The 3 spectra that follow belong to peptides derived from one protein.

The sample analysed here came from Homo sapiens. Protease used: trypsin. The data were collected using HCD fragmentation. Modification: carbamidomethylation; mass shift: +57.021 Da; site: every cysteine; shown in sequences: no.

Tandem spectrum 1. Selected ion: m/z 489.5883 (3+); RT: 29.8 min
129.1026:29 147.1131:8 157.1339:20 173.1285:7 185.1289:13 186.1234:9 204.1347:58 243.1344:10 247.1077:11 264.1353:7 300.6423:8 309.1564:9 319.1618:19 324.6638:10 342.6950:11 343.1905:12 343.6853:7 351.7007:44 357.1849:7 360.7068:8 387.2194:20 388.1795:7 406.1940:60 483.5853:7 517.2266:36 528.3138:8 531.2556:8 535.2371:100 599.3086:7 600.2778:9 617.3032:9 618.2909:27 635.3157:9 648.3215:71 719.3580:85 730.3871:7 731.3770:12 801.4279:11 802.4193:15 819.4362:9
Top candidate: QYKQSLAIESDGK
Match probability: 0.99
Fragment assignments:
y5 535.2371
y7 719.3580
y6 648.3215
y4 406.1940
y2 204.1347
y5-H2O 517.2266
y1-H2O 129.1026
b5-NH3 618.2909
internal-LA-CO 157.1339
y3 319.1618
internal-LA 185.1289
b6-NH3 731.3770
b7-H2O 801.4279
y6^2 324.6638
internal-IE 243.1344
y2-H2O 186.1234
b5-H2O^2 309.1564
b5 635.3157
b5-H2O 617.3032
b7 819.4362
b4-NH3 531.2556
y1 147.1131
prec-H2O^3 483.5853
y4-H2O 388.1795
a2 264.1353
b6-H2O 730.3871

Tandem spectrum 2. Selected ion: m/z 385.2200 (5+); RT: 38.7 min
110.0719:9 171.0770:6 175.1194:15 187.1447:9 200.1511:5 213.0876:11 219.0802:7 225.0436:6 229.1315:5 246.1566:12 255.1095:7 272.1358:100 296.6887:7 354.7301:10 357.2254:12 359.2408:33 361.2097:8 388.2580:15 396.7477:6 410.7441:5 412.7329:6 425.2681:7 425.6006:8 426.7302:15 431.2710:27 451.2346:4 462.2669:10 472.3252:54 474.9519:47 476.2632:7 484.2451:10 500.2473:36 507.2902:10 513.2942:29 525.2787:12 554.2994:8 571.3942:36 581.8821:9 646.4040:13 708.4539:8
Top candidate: RDLDMEGRKIHVILAR
Match probability: 0.99
Fragment assignments:
b2 272.1358
y4 472.3252
y12^3 474.9519
y5 571.3942
b4 500.2473
y3 359.2408
y13^3 513.2942
y11^3 431.2710
y1 175.1194
y10^3 388.2580
y11^2 646.4040
a3 357.2254
y2 246.1566
y6^2 354.7301
imm H 110.0719
y10^2 581.8821
y6 708.4539
b2-NH3 255.1095
y2-NH3 229.1315
b11^3 451.2346

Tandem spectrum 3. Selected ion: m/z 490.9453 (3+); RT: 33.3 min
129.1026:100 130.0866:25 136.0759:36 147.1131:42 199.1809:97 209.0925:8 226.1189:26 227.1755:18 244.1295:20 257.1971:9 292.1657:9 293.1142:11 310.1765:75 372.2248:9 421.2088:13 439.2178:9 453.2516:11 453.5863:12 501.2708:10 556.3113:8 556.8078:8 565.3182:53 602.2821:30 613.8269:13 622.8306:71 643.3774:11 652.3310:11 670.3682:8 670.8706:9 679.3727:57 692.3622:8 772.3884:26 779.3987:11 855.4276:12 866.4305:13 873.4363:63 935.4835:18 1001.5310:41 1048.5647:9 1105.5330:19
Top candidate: LLDKKTGLYEYK
Match probability: 0.99
Fragment assignments:
y1-H2O 129.1026
a2 199.1809
y2 310.1765
y10^2 622.8306
y7 873.4363
y11^2 679.3727
y9^2 565.3182
y1 147.1131
y8 1001.5310
imm Y 136.0759
y4 602.2821
y6 772.3884
y1-NH3 130.0866
internal-DK 244.1295
b2 227.1755
y3-H2O 421.2088
y10-H2O^2 613.8269
y7-H2O 855.4276
y11^3 13C 453.5863
internal-YE 293.1142
y11^3 453.2516
y8^2 501.2708
internal-KK 257.1971
y3 439.2178
y2-H2O 292.1657
internal-DKK 372.2248
y11-H2O^2 13C 670.8706
y9-NH3^2 556.8078
y9-H2O^2 556.3113
y11-H2O^2 670.3682

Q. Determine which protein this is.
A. Phosphatidylcholine transfer protein (PCTP, Q9UKL6).

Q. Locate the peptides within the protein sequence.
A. LLDKKTGLYEYK (44-55), RDLDMEGRKIHVILAR (121-136), QYKQSLAIESDGK (154-166).

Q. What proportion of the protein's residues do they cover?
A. 41 of 214 amino acid residues (19%).